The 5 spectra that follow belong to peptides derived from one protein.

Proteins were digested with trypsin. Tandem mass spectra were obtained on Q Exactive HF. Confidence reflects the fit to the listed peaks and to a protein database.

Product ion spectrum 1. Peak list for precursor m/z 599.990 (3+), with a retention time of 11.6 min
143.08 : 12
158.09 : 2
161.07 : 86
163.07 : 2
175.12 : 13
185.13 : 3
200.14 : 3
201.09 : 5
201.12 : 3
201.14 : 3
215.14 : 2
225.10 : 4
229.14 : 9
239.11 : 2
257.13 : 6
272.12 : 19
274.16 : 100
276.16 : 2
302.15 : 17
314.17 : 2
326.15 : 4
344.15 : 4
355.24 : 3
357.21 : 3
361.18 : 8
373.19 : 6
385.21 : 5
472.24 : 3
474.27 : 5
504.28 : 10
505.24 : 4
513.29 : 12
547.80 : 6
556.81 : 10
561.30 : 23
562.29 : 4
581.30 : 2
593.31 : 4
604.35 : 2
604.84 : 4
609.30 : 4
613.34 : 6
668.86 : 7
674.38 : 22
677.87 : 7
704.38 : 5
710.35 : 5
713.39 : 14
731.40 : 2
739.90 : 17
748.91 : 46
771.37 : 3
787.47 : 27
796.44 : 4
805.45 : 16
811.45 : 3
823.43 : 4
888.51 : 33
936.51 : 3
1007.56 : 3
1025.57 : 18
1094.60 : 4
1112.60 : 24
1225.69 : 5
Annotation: 143.08 -> AA internal | 158.09 -> y1-NH3 | 161.07 -> a1 | 175.12 -> y1 | 185.13 -> LA internal | 201.09 -> AE internal | 201.12 -> LS internal | 215.14 -> TL internal | 225.10 -> SH internal | 239.11 -> HT internal | 272.12 -> AAE internal | 274.16 -> a2 | 302.15 -> b2 | 314.17 -> AEL internal | 326.15 -> SHT internal | 344.15 -> y3-NH3 | 361.18 -> y3 | 373.19 -> b3 | 385.21 -> LAAE internal | 474.27 -> y4 | 504.28 -> y9-H2O 2+ | 513.29 -> y9 2+ | 547.80 -> y10-H2O 2+ | 556.81 -> y10 2+ | 561.30 -> y5 | 613.34 -> y11 2+ | 668.86 -> y12-H2O 2+ | 674.38 -> y6 | 677.87 -> y12 2+ | 704.38 -> y13-H2O 2+ | 713.39 -> y13 2+ | 739.90 -> y14-H2O 2+ | 748.91 -> y14 2+ | 787.47 -> y7 | 796.44 -> y15-H2O 2+ | 805.45 -> y15 2+ | 888.51 -> y8 | 1007.56 -> y9-H2O | 1025.57 -> y9 | 1094.60 -> y10-H2O | 1112.60 -> y10 | 1225.69 -> y11
Interpretation: (+57.02)-MLAAELSHTLLSLGER (strong)

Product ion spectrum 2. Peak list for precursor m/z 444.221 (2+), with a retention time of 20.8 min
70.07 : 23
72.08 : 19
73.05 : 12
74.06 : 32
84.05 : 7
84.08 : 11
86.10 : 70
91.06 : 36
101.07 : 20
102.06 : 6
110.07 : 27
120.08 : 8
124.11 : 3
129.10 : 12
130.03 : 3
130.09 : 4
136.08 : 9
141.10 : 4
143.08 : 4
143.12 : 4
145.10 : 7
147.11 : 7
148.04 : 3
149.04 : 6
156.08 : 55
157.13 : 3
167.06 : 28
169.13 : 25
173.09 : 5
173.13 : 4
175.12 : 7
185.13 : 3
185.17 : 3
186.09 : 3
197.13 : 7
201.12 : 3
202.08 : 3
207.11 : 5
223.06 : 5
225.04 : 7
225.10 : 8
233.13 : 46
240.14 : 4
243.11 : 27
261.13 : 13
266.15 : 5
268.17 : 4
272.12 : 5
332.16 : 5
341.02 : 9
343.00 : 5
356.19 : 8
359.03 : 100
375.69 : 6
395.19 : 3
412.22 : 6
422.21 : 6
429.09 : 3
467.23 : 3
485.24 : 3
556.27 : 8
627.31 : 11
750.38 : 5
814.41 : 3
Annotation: 84.05 -> immonium E-H2O | 86.10 -> immonium L/I | 102.06 -> immonium E | 110.07 -> immonium H | 156.08 -> y1 | 197.13 -> b2-CH4SO | 225.10 -> y2-H2O | 233.13 -> a2 | 243.11 -> y2 | 261.13 -> b2 | 268.17 -> b3-CH4SO | 272.12 -> AAE internal | 332.16 -> b3 | 356.19 -> y3 | 412.22 -> precursor-CH4SO 2+ | 467.23 -> y4-H2O | 485.24 -> y4 | 556.27 -> y5 | 627.31 -> y6
Interpretation: M(+15.99)LAAELSH (very strong)

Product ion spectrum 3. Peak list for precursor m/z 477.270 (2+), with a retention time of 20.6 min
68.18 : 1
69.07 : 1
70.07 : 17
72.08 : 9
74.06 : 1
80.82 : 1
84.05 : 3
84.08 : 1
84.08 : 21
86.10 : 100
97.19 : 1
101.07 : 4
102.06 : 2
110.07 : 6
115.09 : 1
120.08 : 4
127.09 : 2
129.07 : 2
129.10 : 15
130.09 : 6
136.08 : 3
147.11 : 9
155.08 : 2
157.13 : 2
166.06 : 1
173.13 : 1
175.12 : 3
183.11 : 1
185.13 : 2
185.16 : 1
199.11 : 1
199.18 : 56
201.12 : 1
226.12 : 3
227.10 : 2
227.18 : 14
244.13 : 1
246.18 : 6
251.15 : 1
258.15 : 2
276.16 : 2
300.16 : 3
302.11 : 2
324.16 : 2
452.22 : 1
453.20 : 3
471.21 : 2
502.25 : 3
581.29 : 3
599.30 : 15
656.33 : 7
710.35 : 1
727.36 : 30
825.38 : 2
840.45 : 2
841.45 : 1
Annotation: 70.07 -> immonium P | 84.05 -> immonium E-H2O | 84.08 -> immonium K-NH3 | 86.10 -> immonium L/I | 101.07 -> AG-CO internal | 102.06 -> immonium E | 127.09 -> GP-CO internal | 129.07 -> AG internal | 129.10 -> y1-H2O | 130.09 -> y1-NH3 | 147.11 -> y1 | 155.08 -> GP internal | 157.13 -> IA-CO internal | 185.13 -> IA internal | 199.11 -> PE-CO internal | 199.18 -> a2 | 226.12 -> AGP internal | 227.10 -> PE internal | 227.18 -> b2 | 258.15 -> y2-H2O | 276.16 -> y2 | 300.16 -> y5 2+ | 324.16 -> PPE internal | 453.20 -> PPEE internal | 502.25 -> y4 | 599.30 -> y5 | 656.33 -> y6 | 727.36 -> y7 | 840.45 -> y8
Interpretation: LIAGPPEEK (very strong)

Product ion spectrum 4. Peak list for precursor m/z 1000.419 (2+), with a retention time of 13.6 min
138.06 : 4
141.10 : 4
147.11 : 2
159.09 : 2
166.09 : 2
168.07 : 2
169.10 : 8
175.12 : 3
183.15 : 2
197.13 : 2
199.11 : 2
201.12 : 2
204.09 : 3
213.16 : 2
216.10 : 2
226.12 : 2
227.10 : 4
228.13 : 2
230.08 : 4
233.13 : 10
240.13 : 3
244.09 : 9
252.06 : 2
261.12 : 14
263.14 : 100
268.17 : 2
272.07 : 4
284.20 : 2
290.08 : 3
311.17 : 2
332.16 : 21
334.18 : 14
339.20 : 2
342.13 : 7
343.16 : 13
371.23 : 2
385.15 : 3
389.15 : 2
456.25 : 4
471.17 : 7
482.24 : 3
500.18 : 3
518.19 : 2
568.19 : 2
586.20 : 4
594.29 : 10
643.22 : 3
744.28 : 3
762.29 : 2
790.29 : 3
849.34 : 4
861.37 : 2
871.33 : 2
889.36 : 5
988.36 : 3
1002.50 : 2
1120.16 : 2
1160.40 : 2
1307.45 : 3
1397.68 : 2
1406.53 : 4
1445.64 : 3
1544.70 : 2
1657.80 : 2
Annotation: 141.10 -> AP-CO internal | 166.09 -> y1 | 169.10 -> AP internal | 197.13 -> VP internal | 199.11 -> PE-CO internal | 227.10 -> PE internal | 233.13 -> PY-CO internal | 261.12 -> PY internal | 263.14 -> y2 | 272.07 -> b2-H2O | 290.08 -> b2 | 332.16 -> PYA internal | 334.18 -> y3 | 342.13 -> DPE internal | 385.15 -> b3-H2O | 389.15 -> C(+57.02)LD internal | 471.17 -> PEDE internal | 500.18 -> b4-H2O | 518.19 -> b4 | 586.20 -> PEDED internal | 594.29 -> y5 | 744.28 -> b6 | 988.36 -> b8 | 1160.40 -> b10 | 1307.45 -> b11 | 1406.53 -> b12
Interpretation: EC(+57.02)LDPEDEDGFVPYAPF (very strong)

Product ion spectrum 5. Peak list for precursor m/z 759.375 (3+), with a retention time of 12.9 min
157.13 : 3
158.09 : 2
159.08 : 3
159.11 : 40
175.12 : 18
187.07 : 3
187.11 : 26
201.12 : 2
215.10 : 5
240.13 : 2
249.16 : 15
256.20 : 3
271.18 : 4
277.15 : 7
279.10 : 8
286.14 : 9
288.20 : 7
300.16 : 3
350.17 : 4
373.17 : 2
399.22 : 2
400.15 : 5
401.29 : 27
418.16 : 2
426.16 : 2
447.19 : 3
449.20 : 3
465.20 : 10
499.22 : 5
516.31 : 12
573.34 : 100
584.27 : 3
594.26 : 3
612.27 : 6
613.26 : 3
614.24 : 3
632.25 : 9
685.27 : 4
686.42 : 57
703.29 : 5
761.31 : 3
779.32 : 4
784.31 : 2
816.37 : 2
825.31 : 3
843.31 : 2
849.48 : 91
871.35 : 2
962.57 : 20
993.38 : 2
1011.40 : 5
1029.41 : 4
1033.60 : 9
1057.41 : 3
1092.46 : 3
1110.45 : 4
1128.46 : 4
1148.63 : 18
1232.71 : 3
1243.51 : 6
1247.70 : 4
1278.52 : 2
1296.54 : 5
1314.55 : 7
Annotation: 158.09 -> y1-NH3 | 159.08 -> GT internal | 159.11 -> a2 | 175.12 -> y1 | 187.07 -> DA internal | 187.11 -> b2 | 201.12 -> TV internal | 215.10 -> VD internal | 249.16 -> IY-CO internal | 271.18 -> y2-NH3 | 277.15 -> IY internal | 279.10 -> YD internal | 286.14 -> VDA internal | 288.20 -> y2 | 300.16 -> DAI internal | 350.17 -> b3 | 373.17 -> GTVD internal | 399.22 -> VDAI internal | 401.29 -> y3 | 447.19 -> b4-H2O | 449.20 -> YLGD internal | 465.20 -> b4 | 516.31 -> y4 | 573.34 -> y5 | 584.27 -> a5 | 594.26 -> b5-H2O | 612.27 -> b5 | 686.42 -> y6 | 784.31 -> b7 | 849.48 -> y7 | 871.35 -> b8 | 962.57 -> y8 | 1011.40 -> b10-H2O | 1029.41 -> b10 | 1033.60 -> y9 | 1148.63 -> y10 | 1243.51 -> b12 | 1247.70 -> y11 | 1296.54 -> b13-H2O | 1314.55 -> b13
Interpretation: SVYDFDGSGTVDAIYLGDLLR (very strong)

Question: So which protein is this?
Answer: Myosin light chain alkali (A0A9E7YV02, Locusta migratoria).

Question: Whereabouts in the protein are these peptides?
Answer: SVYDFDGSGTVDAIYLGDLLR (17-37), MLAAELSH (101-108), MLAAELSHTLLSLGER (101-116), ECLDPEDEDGFVPYAPF (128-144), LIAGPPEEK (148-156).

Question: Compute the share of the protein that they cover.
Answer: Covered residues: 63/162 (39%).